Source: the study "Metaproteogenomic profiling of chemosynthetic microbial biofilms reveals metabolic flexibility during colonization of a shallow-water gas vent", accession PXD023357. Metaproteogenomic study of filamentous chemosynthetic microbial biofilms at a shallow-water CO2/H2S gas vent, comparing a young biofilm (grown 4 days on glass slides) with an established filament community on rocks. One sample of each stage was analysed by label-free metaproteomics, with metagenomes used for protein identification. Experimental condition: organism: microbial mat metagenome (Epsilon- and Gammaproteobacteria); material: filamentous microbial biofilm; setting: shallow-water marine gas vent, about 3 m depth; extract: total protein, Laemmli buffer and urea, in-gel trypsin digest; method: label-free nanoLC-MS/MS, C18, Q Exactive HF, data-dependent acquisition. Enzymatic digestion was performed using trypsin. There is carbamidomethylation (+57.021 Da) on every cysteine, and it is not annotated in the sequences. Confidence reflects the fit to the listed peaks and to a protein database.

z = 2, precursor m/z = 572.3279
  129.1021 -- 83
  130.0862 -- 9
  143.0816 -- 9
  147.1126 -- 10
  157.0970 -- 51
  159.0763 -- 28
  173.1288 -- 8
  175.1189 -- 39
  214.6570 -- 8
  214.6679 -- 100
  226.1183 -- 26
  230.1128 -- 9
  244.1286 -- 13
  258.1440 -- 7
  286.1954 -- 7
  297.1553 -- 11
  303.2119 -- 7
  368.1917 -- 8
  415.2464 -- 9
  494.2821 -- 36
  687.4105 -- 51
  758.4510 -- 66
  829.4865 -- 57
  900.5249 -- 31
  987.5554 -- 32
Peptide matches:
#1 GVSAAADGVIKR, near certain
Elemental formula: C48H86N16O16
Calculated monoisotopic mass: 1142.6408 Da
Precursor error: +0.4 ppm
Share of listed intensity explained: 80%
Cleavages seen: 7 of 11
Peak labels:
y1: 175.1189
y2: 303.2119
y6: 687.4105
y7: 758.4510
y8: 829.4865
y8^2: 415.2464
y9: 900.5249
y10: 987.5554
y10^2: 494.2821
b2: 157.0970
b3: 244.1286
b3-H2O: 226.1183
b4-H2O: 297.1553
b5-H2O: 368.1917
a2: 129.1021
int(AA): 143.0816
int(SA): 159.0763
int(SAA): 230.1128
int(VSA): 258.1440